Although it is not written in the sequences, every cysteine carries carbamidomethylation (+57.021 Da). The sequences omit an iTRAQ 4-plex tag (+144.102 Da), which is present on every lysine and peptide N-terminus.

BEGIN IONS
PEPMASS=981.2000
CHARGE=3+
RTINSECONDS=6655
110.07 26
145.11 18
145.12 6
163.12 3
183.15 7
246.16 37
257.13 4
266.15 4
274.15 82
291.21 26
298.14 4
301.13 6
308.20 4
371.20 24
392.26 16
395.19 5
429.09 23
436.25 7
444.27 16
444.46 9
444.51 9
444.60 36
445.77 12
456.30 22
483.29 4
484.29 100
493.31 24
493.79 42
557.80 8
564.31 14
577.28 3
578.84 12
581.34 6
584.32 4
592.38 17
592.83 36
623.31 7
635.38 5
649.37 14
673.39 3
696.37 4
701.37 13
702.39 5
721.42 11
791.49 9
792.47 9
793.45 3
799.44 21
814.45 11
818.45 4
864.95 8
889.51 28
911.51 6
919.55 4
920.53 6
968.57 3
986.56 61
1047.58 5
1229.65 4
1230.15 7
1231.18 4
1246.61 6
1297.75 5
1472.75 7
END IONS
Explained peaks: [(291.21, "y1+"), (392.26, "y2+"), (493.31, "y3+"), (592.38, "y4+"), (721.42, "y5+"), (792.47, "y6+"), (889.51, "y7+"), (986.56, "y8+"), (493.79, "y8++"), (1229.65, "y20++"), (274.15, "b1+"), (371.20, "b2+"), (484.29, "b3+"), (581.34, "b4+"), (791.49, "b6+"), (919.55, "b7+"), (592.83, "b9++"), (1297.75, "b10+"), (649.37, "b10++"), (799.44, "b12++"), (864.95, "b13++"), (436.25, "y7-H2O++"), (584.32, "b9-NH3++"), (246.16, "a1+"), (456.30, "a3+"), (257.13, "int(QQ)"), (266.15, "int(PPA)"), (298.14, "int(PAE)"), (301.13, "int(WN)"), (308.20, "int(PLP)"), (395.19, "int(PPAE)"), (564.31, "int(PPIQQ)"), (701.37, "int(PPIQQH)"), (110.07, "immonium H"), (145.11, "whole tag"), (702.39, "int(PPIQQH) 13C"), (1230.15, "y20++ 13C")]
Candidates, best first:
1. EPLPPIQQHIWNMLNPPAEVTTK, probability 0.99
Molecular formula: C129[13C]6H213N33[15N]2O36S; Monoisotopic mass: 2940.5775 Da; Error: +0.2 ppm; Matched intensity: 76%; Protein: X-ray repair cross-complementing protein 5 (XRCC5, P13010); Protein's organism: Homo sapiens; Order not fixed by the main ion series: P5-I6, Q8-H9, W11-N12, L14-N15

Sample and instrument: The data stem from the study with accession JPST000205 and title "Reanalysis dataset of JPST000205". Sampled organism(s): Homo sapiens. Experimental condition: strain: HCT116; material: cells; health: colorectal cancer; itraq mix: metastatic clone (116, 117) vs non-metastatic parent clone (114, 115). For digestion, trypsin was used. The experiment used LTQ Orbitrap Velos as its mass spectrometer.